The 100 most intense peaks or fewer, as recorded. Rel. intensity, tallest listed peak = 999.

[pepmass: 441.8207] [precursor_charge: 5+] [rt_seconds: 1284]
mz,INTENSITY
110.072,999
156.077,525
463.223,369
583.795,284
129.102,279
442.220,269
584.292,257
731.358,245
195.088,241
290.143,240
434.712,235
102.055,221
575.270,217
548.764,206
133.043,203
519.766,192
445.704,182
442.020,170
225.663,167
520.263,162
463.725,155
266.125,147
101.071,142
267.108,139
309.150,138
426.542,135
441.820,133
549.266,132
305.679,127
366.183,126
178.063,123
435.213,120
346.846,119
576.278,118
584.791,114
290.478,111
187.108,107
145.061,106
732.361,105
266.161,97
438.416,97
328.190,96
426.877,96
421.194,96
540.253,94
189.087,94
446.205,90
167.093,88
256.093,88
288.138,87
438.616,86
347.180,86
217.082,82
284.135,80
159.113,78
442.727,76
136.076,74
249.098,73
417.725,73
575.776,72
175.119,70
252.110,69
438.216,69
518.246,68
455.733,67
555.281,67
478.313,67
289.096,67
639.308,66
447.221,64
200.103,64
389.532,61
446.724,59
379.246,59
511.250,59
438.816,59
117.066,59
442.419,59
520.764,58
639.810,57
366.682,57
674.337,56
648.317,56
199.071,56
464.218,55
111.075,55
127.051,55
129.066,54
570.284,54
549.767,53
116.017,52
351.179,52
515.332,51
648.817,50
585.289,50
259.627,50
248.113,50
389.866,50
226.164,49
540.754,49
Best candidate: HKLVC[+57.0215]QGSEGALGHGVGPHQH
How sure: confident, 99%
Not ruled out: nothing close
Molecular formula: C93H145N33O28S
Theoretical neutral mass: 2204.0658 Da
Precursor error: +0.6 ppm
Matched intensity: 80%
Bonds covered: 16 of 20
Protein: Egl nine homolog 1 (EGLN1, Q9GZT9)
Protein positions: 54-74
Observed mass: 2204.067 Da
Order not fixed by the main ion series: H1-K2, C5-S8
Explained peaks: 156.077 = y1 +H | 284.135 = y2 +Q | 421.194 = y3 +H | 518.246 = y4 +P | 259.627 = y4++ | 575.270 = y5 +G | 288.138 = y5++ | 674.337 = y6 +V | 731.358 = y7 +G | 366.183 = y7++ | 434.712 = y8++ +H | 290.143 = y8+++ | 463.223 = y9++ +G | 309.150 = y9+++ | 519.766 = y10++ +L | 346.846 = y10+++ | 555.281 = y11++ +A | 583.795 = y12++ +G | 389.532 = y12+++ | 648.317 = y13++ +E | 266.161 = b2 +HK | 379.246 = b3 +L | 478.313 = b4 +V | 455.733 = b8++ | 548.764 = b10++ +EG | 511.250 = b15+++ | 266.125 = y2-H2O | 267.108 = y2-NH3 | 639.308 = y13-H2O++ | 446.724 = b8-H2O++ | 447.221 = b8-NH3++ | 540.253 = b10-NH3++ | 438.216 = prec-H2O^5 | 438.416 = prec-NH3^5 | 441.820 = prec^5 | 117.066 = int(GS-CO) | 127.051 = int(GS-H2O) | 129.066 = int(GA) | 145.061 = int(GS) | 167.093 = int(GH-CO) | 189.087 = int(SE-CO) | 195.088 = int(GH) | 199.071 = int(SE-H2O) | 217.082 = int(SE) | 252.110 = int(GHG) | 289.096 = int(C[+57.0215]Q) | 351.179 = int(GHGV) | 101.071 = immonium Q | 102.055 = immonium E | 110.072 = immonium H | 133.043 = immonium C(cam) | 111.075 = immonium H 13C | 290.478 = y8+++ 13C | 347.180 = y10+++ 13C | 366.682 = y7++ 13C | 389.866 = y12+++ 13C | 435.213 = y8++ 13C | 438.616 = prec-NH3^5 13C | 438.816 = prec-NH3^5 13C2 | 442.020 = prec^5 13C | 442.220 = prec^5 13C2 | 442.419 = prec^5 13C3 | 463.725 = y9++ 13C | 520.263 = y10++ 13C | 520.764 = y10++ 13C2 | 540.754 = b10-NH3++ 13C | 549.266 = b10++ 13C | 549.767 = b10++ 13C2 | 576.278 = y5 13C | 584.292 = y12++ 13C | 584.791 = y12++ 13C2 | 585.289 = y12++ 13C3 | 639.810 = y13-H2O++ 13C | 648.817 = y13++ 13C | 732.361 = y7 13C

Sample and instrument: The origin of the sample is Homo sapiens. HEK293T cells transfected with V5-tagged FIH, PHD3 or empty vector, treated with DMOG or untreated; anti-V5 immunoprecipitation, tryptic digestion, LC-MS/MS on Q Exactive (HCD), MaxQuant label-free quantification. Note that fragmentation was by HCD.